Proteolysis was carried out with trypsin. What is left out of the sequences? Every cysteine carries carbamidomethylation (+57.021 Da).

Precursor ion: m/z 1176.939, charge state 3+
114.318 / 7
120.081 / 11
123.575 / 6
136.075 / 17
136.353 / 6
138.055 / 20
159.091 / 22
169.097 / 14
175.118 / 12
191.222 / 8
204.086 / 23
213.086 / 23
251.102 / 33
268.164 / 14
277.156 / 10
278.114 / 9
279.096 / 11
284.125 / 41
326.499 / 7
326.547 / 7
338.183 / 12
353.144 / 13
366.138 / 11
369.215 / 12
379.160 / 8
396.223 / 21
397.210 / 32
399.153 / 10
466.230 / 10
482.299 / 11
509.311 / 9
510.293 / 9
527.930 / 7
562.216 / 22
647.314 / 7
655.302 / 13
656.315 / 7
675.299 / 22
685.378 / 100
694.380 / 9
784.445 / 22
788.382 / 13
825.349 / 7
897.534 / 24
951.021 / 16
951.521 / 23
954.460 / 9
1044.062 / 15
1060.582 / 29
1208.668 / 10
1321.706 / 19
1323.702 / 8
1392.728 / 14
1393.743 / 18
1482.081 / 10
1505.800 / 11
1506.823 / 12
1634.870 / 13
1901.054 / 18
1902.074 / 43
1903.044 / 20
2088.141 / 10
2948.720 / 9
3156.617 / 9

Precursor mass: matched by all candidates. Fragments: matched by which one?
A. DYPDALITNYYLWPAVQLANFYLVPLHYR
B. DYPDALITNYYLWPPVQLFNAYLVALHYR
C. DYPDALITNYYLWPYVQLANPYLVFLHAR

A = DYPDALITNYYLWPAVQLANFYLVPLHYR. How many b and y ions match? 16 for A, 9 for B and 8 for C.

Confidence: confident, 99%
Labelled peaks:
m/z 120.081: immonium F
m/z 136.075: immonium Y
m/z 159.091: immonium W
m/z 169.097: internal PA
m/z 175.118: y_1
m/z 213.086: internal PD
m/z 251.102: a_2
m/z 268.164: internal PAV
m/z 277.156: internal YL
m/z 278.114: internal NY
m/z 279.096: b_2
m/z 284.125: internal PDA
m/z 338.183: y_2
m/z 379.160: internal TNY
m/z 396.223: internal PAVQ
m/z 397.210: internal PDAL
m/z 509.311: internal PAVQL
m/z 510.293: internal PDALI
m/z 562.216: b_5
m/z 675.299: b_6
m/z 685.378: y_5
m/z 784.445: y_6
m/z 788.382: b_7
m/z 897.534: y_7
m/z 951.021: y_16^2
m/z 951.521: y_16^2+i
m/z 1044.062: y_17^2
m/z 1060.582: y_8
m/z 1321.706: y_10
m/z 1392.728: y_11
m/z 1393.743: y_11+i
m/z 1505.800: y_12
m/z 1901.054: y_16